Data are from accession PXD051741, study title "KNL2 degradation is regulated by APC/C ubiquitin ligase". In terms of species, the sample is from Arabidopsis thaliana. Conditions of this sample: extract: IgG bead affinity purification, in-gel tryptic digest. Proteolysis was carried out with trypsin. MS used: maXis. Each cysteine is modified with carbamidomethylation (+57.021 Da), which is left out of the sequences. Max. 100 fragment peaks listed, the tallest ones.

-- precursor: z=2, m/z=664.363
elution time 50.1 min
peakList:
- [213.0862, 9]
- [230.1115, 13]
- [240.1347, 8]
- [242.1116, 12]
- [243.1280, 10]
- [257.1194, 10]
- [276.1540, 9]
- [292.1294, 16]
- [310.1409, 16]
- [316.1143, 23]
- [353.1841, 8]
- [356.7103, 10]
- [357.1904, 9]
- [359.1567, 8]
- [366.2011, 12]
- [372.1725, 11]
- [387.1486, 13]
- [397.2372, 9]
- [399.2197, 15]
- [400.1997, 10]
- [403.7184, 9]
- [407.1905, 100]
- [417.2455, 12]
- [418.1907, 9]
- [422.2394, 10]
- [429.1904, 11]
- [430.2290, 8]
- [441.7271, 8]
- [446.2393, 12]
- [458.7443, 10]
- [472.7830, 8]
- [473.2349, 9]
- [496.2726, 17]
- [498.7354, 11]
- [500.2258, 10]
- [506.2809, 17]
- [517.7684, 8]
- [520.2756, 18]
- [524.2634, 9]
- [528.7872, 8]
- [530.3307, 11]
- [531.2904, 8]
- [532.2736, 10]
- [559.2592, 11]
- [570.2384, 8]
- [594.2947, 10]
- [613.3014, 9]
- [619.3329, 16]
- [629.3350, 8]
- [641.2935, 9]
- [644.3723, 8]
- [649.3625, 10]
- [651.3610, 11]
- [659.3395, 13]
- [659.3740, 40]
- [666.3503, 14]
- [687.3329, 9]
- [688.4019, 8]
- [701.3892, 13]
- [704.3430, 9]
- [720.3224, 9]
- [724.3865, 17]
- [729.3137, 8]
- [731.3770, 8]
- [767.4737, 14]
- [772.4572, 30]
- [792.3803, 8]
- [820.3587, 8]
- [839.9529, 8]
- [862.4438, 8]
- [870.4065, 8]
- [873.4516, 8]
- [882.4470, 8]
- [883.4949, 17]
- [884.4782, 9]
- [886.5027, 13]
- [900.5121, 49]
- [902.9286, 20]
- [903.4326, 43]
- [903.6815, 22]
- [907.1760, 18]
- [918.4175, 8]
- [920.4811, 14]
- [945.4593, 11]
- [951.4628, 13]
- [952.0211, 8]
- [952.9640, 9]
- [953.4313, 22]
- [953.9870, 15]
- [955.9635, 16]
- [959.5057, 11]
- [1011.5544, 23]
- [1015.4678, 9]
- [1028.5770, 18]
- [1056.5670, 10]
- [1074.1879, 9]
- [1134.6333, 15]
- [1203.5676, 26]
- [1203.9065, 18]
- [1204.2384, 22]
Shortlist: {"GELQQLEIELR": "99%"}
PTMs: none; Measured neutral mass: 1326.711 Da
Assigned peaks: y3 at 417.2455, y4 at 530.3307, y5 at 659.3740, y6 at 772.4572, y7 at 900.5121, y8 at 1028.5770, y7-NH3 at 883.4949, y8-NH3 at 1011.5544, y8-NH3^2+ at 506.2809